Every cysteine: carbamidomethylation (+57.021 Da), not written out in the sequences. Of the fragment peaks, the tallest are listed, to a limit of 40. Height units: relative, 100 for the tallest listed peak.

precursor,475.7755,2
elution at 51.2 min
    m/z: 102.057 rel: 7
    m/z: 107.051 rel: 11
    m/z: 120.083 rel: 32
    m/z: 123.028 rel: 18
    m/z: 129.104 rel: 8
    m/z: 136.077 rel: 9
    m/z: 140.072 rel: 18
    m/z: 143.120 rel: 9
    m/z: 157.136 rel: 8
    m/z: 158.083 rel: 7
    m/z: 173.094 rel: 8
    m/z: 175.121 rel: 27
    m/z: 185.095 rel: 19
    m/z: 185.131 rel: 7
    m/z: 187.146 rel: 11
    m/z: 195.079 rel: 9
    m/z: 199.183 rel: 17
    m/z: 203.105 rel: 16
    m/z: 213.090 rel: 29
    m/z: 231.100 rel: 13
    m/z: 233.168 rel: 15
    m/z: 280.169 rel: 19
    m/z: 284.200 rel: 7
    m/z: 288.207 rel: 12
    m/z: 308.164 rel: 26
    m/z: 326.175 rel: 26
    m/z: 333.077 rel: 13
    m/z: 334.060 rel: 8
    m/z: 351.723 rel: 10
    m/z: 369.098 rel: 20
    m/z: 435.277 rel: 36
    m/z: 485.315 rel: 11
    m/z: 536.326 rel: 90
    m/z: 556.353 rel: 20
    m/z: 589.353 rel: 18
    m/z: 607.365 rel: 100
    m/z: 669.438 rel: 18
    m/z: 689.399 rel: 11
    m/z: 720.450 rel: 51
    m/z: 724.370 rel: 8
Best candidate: ETLATFLR (confident, 99%)
Calculated monoisotopic mass: 949.5233 Da; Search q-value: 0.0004; Precursor neutral mass: 949.536 Da
Interpreted peaks: [(102.057, "a1"), (120.083, "F immonium"), (157.136, "internal-LA-CO"), (173.094, "internal-AT"), (175.121, "y1"), (185.131, "internal-LA"), (203.105, "a2"), (213.090, "b2-H2O"), (231.100, "b2"), (288.207, "y2"), (326.175, "b3-H2O"), (351.723, "y6-H2O++"), (435.277, "y3"), (536.326, "y4"), (589.353, "y5-H2O"), (607.365, "y5"), (720.450, "y6")]

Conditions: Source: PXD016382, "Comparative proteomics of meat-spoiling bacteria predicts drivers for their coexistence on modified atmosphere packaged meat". Experimental condition: material: bacterial cells; medium: meat simulation medium; time: exponential growth phase. The digestion used trypsin. Fragmentation: HCD; instrument: Q Exactive HF-X.